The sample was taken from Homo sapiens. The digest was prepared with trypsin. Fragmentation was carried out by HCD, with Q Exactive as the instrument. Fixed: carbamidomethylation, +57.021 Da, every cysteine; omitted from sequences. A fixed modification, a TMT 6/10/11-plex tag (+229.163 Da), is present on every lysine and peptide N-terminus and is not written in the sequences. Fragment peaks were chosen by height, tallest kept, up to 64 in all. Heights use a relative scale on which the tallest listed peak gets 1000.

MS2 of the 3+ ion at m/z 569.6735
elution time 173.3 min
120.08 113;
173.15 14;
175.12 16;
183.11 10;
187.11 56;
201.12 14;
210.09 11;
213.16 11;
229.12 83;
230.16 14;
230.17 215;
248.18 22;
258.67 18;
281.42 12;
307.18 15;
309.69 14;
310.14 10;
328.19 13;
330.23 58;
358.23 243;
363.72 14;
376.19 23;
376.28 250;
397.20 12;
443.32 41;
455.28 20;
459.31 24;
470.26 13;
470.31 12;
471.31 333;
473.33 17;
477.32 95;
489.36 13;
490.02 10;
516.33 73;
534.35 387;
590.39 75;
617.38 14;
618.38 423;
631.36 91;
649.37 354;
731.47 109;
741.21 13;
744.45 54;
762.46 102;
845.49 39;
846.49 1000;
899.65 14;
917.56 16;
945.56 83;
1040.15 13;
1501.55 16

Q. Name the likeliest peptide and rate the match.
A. QLFLDVLDGTK (confidence 0.99)

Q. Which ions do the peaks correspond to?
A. 376.28 [y1], 477.32 [y2], 534.35 [y3], 649.37 [y4], 762.46 [y5], 358.23 [b1], 471.31 [b2], 618.38 [b3], 731.47 [b4], 846.49 [b5], 945.56 [b6], 459.31 [y2-18], 230.16 [y2-18(2+)], 516.33 [y3-18], 258.67 [y3-18(2+)], 631.36 [y4-18], 744.45 [y5-18], 330.23 [a1], 443.32 [a2], 590.39 [a3], 917.56 [a6], 201.12 [internal-LD-28], 213.16 [internal-VL], 229.12 [internal-LD], 328.19 [internal-LDV], 376.19 [internal-FLD], 120.08 [imm(F)], 230.17 [intact tag]

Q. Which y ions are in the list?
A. y1, y2, y3, y4 and y5.